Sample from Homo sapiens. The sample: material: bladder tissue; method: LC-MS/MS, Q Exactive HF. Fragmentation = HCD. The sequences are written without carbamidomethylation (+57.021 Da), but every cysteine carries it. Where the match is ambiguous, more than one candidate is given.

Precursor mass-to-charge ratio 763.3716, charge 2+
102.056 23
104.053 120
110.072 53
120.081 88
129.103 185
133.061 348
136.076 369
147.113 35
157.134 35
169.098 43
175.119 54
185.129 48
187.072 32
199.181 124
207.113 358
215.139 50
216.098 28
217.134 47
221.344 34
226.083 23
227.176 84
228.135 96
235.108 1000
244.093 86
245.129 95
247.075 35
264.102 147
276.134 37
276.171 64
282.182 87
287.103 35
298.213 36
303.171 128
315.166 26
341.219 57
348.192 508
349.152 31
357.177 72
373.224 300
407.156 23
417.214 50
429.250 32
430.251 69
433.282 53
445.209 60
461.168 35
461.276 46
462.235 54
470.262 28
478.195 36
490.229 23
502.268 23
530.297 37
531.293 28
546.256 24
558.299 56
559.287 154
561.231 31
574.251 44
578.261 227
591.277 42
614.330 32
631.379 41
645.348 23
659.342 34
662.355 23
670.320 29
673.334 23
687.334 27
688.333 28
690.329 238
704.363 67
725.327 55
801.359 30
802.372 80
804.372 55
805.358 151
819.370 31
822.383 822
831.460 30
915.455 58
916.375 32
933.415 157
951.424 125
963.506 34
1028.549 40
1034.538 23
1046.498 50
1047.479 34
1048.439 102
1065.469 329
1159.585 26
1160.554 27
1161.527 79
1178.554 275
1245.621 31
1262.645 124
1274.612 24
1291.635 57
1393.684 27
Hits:
* YAILNEPFKGEMN | 99%
Mods: none
Calculated mass: 1524.7283 Da
Share of listed intensity explained: 80%
Bonds covered: 9 of 12
Precursor neutral mass: 1524.729 Da
Annotation: immonium E 102.056, immonium M 104.053, immonium F 120.081, y1 133.061, immonium Y 136.076, int(AI-28) 157.134, int(AI) 185.129, int(GE) 187.072, int(IL-28) 199.181, a2 207.113, int(NE-28) 216.098, int(PF-28) 217.134, int(NE-18) 226.083, int(IL) 227.176, int(LN) 228.135, b2 235.108, int(NE) 244.093, int(PF) 245.129, y2-17 247.075, y2 264.102, int(FK) 276.171, int(AIL) 298.213, int(KGE) 315.166, int(ILN) 341.219, b3 348.192, int(LNE) 357.177, int(PFK) 373.224, a4 433.282, b4 461.276, int(FKGE) 462.235, int(ILNE) 470.262, int(EPFK) 502.268, b5-17 558.299, int(PFKGE) 559.287, y5-17 561.231, y5 578.261, y12-17(2+) 673.334, b6-17 687.334, int(PFKGEM) 690.329, b6 704.363, y6 725.327, y7-18 804.372, y7-17 805.358, y7 822.383, y8-18 933.415, y8 951.424, y9-17 1048.439, y9 1065.469, y10-17 1161.527, y10 1178.554, b11-17 1245.621, b11 1262.645, y11-17 1274.612, y11 1291.635, b12 1393.684